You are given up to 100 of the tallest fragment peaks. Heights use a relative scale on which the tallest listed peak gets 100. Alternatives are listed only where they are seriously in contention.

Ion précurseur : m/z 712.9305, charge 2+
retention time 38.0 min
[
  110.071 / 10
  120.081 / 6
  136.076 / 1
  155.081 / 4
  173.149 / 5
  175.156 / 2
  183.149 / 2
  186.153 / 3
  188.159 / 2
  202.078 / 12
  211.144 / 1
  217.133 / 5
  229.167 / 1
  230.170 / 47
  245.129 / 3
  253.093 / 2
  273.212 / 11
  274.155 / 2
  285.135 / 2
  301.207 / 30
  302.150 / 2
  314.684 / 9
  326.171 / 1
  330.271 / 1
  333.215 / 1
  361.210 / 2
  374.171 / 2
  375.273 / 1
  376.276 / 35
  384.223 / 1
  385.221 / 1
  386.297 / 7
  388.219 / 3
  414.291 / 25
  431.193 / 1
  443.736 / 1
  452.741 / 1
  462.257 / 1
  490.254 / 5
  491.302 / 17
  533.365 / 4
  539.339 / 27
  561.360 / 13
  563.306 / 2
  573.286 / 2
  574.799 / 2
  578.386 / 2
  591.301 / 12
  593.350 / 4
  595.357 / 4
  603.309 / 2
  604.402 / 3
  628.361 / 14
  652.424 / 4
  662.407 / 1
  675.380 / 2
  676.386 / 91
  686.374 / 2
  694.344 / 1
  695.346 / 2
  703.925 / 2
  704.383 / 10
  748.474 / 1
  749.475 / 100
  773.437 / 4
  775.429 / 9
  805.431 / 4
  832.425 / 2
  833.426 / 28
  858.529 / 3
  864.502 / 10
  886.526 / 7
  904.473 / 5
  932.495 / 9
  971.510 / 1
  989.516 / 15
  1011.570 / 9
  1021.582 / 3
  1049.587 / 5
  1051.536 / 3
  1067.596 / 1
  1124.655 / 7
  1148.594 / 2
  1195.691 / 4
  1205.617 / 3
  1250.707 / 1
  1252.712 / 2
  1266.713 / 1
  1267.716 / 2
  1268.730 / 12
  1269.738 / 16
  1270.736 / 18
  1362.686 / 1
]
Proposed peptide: (+229.16)-ALFDPIYK(+229.16)
Reliability: very strong
Mass error: -1.1 ppm
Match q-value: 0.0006
Protein match: Taurine catabolism dioxygenase TauD (EU348_10555, A0A411DMK7)
Protein positions: 213-220
Neutral mass: 1423.846 Da
Order not shown by the fragments: none
Explained peaks:
| m/z | ion |
|---|---|
| 120.081 | imm. F |
| 136.076 | imm. Y |
| 183.149 | internal PI-CO |
| 211.144 | internal PI |
| 230.170 | tag ion |
| 273.212 | a1 |
| 301.207 | b1 |
| 326.171 | internal DPI |
| 376.276 | y1 |
| 386.297 | a2 |
| 414.291 | b2 |
| 533.365 | a3 |
| 539.339 | y2 |
| 561.360 | b3 |
| 652.424 | y3 |
| 676.386 | b4 |
| 703.925 | precursor-H2O++ |
| 749.475 | y4 |
| 773.437 | b5 |
| 858.529 | a6 |
| 864.502 | y5 |
| 886.526 | b6 |
| 1011.570 | y6 |
| 1049.587 | b7 |
| 1124.655 | y7 |

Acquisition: Biological source: Chryseobacterium sp. P567. The sample: strain: WX1; material: cells; time: 24 h; medium: doxycycline degradation medium. Peptides were generated by digestion with trypsin. Instrument and fragmentation method: Orbitrap Exploris 480, HCD.